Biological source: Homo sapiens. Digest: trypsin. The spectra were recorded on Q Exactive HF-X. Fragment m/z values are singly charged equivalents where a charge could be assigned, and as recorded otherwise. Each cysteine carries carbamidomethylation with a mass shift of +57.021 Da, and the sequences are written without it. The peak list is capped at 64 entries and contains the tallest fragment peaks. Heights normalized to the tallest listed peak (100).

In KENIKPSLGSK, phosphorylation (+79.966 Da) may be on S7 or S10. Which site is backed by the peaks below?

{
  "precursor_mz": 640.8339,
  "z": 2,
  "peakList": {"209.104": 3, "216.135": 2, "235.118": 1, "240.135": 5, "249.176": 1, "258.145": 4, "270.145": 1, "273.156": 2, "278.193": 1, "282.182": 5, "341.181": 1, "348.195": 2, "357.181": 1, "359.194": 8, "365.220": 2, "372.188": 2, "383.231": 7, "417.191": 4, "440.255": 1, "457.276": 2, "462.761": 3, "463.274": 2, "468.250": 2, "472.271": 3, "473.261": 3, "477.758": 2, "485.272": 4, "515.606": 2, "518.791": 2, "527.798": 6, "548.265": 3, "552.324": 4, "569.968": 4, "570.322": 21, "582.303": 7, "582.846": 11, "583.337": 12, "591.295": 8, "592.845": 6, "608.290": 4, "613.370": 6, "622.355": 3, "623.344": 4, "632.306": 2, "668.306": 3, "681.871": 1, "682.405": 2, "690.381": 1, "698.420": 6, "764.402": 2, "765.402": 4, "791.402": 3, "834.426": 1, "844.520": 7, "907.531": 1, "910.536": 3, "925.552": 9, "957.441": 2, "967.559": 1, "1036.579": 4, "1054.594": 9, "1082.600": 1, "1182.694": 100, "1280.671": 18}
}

The modification is on S10: KENIKPSLGS[+79.9663]K. S10 accounts for b8 at 910.536 and b9 at 967.559, which S7 cannot do.

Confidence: 99%
Annotated peaks: [(216.135, "y2-H3PO4"), (240.135, "b2-H2O"), (258.145, "b2"), (273.156, "y3-H3PO4"), (357.181, "int. ENI"), (372.188, "b3"), (457.276, "a4"), (463.274, "y9-H3PO4 2+"), (468.250, "b4-NH3"), (485.272, "b4"), (518.791, "b10-H3PO4 2+"), (527.798, "y10-H3PO4 2+"), (570.322, "y6-H3PO4"), (613.370, "b5"), (668.306, "y6"), (698.420, "y7-H3PO4"), (910.536, "b8"), (925.552, "y9-H3PO4"), (967.559, "b9"), (1036.579, "b10-H3PO4"), (1054.594, "y10-H3PO4"), (1280.671, "precursor")]